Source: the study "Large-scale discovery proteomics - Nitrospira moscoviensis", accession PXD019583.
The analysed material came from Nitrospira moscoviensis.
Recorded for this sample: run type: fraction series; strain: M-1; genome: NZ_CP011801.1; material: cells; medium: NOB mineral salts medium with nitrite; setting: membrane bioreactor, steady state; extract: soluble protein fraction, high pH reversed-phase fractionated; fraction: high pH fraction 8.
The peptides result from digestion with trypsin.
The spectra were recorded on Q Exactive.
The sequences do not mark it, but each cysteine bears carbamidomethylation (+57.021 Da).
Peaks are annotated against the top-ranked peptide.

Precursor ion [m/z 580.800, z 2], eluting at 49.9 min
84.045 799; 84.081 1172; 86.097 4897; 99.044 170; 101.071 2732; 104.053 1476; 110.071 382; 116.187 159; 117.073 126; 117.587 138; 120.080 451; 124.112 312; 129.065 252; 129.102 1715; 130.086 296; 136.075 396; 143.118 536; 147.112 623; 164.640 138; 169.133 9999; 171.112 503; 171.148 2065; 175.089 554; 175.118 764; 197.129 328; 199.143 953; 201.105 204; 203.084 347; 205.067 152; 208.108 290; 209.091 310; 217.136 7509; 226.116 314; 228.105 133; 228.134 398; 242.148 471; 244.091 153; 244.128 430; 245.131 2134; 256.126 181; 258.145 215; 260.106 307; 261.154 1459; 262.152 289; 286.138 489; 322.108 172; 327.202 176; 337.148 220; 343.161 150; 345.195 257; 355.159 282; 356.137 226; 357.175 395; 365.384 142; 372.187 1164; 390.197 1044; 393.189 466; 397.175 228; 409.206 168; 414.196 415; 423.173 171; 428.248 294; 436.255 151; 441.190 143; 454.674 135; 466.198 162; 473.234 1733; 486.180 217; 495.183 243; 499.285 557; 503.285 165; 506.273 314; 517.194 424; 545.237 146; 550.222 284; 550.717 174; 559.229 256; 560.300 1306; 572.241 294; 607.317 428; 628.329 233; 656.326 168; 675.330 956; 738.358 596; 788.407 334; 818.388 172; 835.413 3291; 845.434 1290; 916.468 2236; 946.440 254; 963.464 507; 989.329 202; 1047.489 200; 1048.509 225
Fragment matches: 147.112 (y1 +K), 261.154 (y2 +N), 390.197 (y3 +E), 503.285 (y4 +I), 560.300 (y5 +G), 675.330 (y6 +D), 788.407 (y7 +L), 845.434 (y8 +G), 916.468 (y9 +A), 245.131 (b2 +LM), 129.102 (y1-H2O), 130.086 (y1-NH3), 244.128 (y2-NH3), 372.187 (y3-H2O), 217.136 (a2), 242.148 (int AGL), 260.106 (int MAG), 286.138 (int GLD), 343.161 (int GLDG), 357.175 (int IEN), 414.196 (int GIEN), 84.045 (imm E-H2O), 84.081 (imm K-NH3), 86.097 (imm L/I), 104.053 (imm M)
ID: LMAGLDGIENK (secure)
Monoisotopic mass: 1159.5907 Da; Matched intensity: 46%; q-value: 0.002; Protein's organism: Nitrospira moscoviensis; Precursor neutral mass: 1159.585 Da; Cleavage: one end was not made by the enzyme